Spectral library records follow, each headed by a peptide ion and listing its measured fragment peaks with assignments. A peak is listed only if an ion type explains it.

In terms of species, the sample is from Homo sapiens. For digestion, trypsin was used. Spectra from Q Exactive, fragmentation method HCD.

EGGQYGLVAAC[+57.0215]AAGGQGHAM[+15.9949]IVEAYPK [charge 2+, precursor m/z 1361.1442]
129.102:10 <y1-H2O>
147.113:13 <y1>
226.155:14 <y2-H2O>
243.108:14 <int(GGQ)>
244.165:100 <y2>
354.140:18 <b4-H2O>
372.151:15 <b4>
407.228:39 <y3>
478.265:27 <y4>
517.203:19 <b5-H2O>
535.214:11 <b5>
574.224:47 <b6-H2O>
592.235:12 <b6>
607.307:29 <y5>
677.324:14 <a7>
687.308:36 <b7-H2O>
705.317:28 <b7>
706.375:16 <y6>
786.376:24 <b8-H2O>
804.387:29 <b8>
857.413:16 <b9-H2O>
875.423:20 <b9>
928.451:13 <b10-H2O>
946.461:15 <b10>
1037.535:11 <y9>
1352.636:30 <precursor-NH3²⁺>
1409.716:16 <y14-CH4SO>
1410.719:18 <y14-CH4SO iso1>
1473.712:18 <y14>
1474.716:30 <y14 iso1>
1544.750:12 <y15>
1545.752:20 <y15 iso1>
1615.785:10 <y16>
1616.790:16 <y16 iso1>
1711.814:11 <y17-CH4SO>
1712.823:18 <y17-CH4SO iso1>
1775.819:12 <y17>
1776.821:24 <y17 iso1>
1782.855:10 <y18-CH4SO>
1783.861:19 <y18-CH4SO iso1>
1846.860:10 <y18>
1847.860:21 <y18 iso1>
1853.897:13 <y19-CH4SO>
1854.899:29 <y19-CH4SO iso1>
1917.894:13 <y19>
Assignment confidence: very high

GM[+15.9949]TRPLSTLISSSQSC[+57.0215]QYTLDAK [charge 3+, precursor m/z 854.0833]
101.071:8 <imm Q>
129.102:32 <y1-H2O>
130.086:11 <y1-NH3>
147.113:25 <y1>
175.071:7 <int(SS)>
201.123:8 <y2-NH3>
216.098:12 <int(SQ)>
218.150:34 <y2>
289.096:8 <int(C[+57.0215]Q)>
333.176:37 <y3>
376.127:6 <int(QSC[+57.0215])>
421.712:11 <b8-H2O²⁺>
430.718:9 <b8²⁺>
446.260:20 <y4>
462.211:8 <b4>
478.254:16 <b9-H2O²⁺>
487.260:29 <b9²⁺>
543.801:15 <b10²⁺>
547.307:33 <y5>
587.317:10 <b11²⁺>
672.351:9 <b6>
710.371:28 <y6>
759.379:8 <b7>
821.397:7 <y7-NH3>
838.428:16 <y7>
842.416:20 <b8-H2O>
860.427:41 <b8>
909.516:10 <b9-CH4SO>
945.517:14 <a9>
973.511:100 <b9>
998.460:36 <y8>
1022.594:10 <b10-CH4SO>
1058.600:14 <a10>
1085.491:73 <y9>
1086.597:40 <b10>
1173.628:17 <b11>
1196.524:14 <y10-NH3>
1213.547:18 <y10>
1260.660:9 <b12>
1300.582:21 <y11>
1347.697:6 <b13>
1387.613:17 <y12>
1474.646:32 <y13>
Assignment confidence: very high

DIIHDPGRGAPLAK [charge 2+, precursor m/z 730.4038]
110.071:24 <imm H>
129.102:22 <y1-H2O>
130.086:7 <y1-NH3>
147.113:13 <y1>
201.123:13 <a2>
218.150:8 <y2>
229.118:17 <b2>
253.093:22 <int(HD)>
366.177:10 <int(IHD)>
428.286:9 <y4>
433.764:7 <y9²⁺>
451.265:4 <a4>
479.260:11 <b4>
516.764:7 <b10²⁺>
559.806:26 <y11²⁺>
594.287:31 <b5>
607.834:4 <y12-NH3²⁺>
616.348:14 <y12²⁺>
621.833:10 <b12²⁺>
657.350:9 <b13²⁺>
672.889:5 <y13²⁺>
721.400:4 <precursor-H2O²⁺>
721.892:6 <precursor-NH3²⁺>
866.518:100 <y9>
981.545:22 <y10>
1004.530:4 <a10>
1032.517:11 <b10>
1118.604:17 <y11>
1242.660:5 <b12>
1313.698:5 <b13>
Assignment confidence: very high